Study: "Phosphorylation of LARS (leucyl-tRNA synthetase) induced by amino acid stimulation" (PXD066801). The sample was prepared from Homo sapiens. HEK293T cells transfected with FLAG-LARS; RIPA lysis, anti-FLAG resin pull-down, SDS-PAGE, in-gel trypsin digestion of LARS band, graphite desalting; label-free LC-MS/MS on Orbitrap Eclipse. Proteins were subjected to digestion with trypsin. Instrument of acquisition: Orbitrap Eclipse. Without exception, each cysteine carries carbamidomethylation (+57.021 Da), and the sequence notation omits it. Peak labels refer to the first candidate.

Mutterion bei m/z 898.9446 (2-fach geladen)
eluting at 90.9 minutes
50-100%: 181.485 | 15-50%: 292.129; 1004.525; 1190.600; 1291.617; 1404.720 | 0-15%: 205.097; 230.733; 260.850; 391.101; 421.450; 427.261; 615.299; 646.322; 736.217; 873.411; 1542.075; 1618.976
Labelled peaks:
205.097: y(1) +W
292.129: y(2) +S
1004.525: b(10)
1190.600: b(12) +GE
1291.617: b(13) +T
646.322: b(13)^2+
1404.720: b(14) +L
Peptide call: GVEHPLSGVQGETLTSW
Match confidence: highly likely
Mods: none
Precursor mass error: +0.3 ppm
Backbone bonds with an ion: 6 of 16
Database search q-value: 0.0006
Protein: ATPase family AAA domain-containing protein 3B (ATAD3B, Q5T9A4)